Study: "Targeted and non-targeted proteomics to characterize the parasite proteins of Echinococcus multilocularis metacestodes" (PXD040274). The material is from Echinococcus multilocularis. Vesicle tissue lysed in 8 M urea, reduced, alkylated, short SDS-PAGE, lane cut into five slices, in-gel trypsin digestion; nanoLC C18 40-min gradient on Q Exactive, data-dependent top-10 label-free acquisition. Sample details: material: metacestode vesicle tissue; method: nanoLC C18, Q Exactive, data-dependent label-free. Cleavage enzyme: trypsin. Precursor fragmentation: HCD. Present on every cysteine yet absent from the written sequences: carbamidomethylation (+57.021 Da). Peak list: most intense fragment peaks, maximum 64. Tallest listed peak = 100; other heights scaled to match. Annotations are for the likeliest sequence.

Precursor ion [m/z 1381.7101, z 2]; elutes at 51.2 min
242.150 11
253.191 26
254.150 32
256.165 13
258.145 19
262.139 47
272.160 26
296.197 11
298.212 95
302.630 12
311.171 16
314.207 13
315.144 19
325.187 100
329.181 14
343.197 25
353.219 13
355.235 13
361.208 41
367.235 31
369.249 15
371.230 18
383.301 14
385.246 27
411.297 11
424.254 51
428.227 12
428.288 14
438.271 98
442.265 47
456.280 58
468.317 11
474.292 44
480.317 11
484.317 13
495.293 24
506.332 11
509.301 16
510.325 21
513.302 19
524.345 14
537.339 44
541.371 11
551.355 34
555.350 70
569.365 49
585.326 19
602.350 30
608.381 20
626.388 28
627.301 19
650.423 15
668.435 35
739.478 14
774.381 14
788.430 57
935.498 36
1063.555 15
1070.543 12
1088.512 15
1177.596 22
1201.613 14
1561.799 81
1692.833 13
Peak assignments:
262.139	y2
361.208	y3
474.292	y4
602.350	y5
788.430	y6
935.498	y7
1063.555	y8
1177.596	y9
1561.799	y13
1692.833	y14
298.212	b3
411.297	b4
569.365	b6
668.435	b7
739.478	b8
1201.613	b12
343.197	y3-H2O
456.280	y4-H2O
585.326	y5-NH3
1088.512	y19-H2O(2+)
480.317	b5-H2O
551.355	b6-H2O
650.423	b7-H2O
383.301	a4
541.371	a6
242.150	int QL
254.150	int LSA-H2O
258.145	int SAV
272.160	int LSA
296.197	int LLS-H2O
314.207	int LLS
315.144	int WQ
329.181	int SAVA
371.230	int LSAV
385.246	int ALLS
428.227	int WQL
Best hit: LALLSAVASDEMPSSLNQFWQLVDK
Reliability: 99%
Modified residues: none
Chemical formula: C124H196N30O39S
Calculated mass: 2761.3997 Da
Backbone bonds with an ion: 15 of 24
Observed mass: 2761.406 Da
Residues the ladder does not order: L1-L3, S5-A6, S9-E11, P13-L16, D24-K25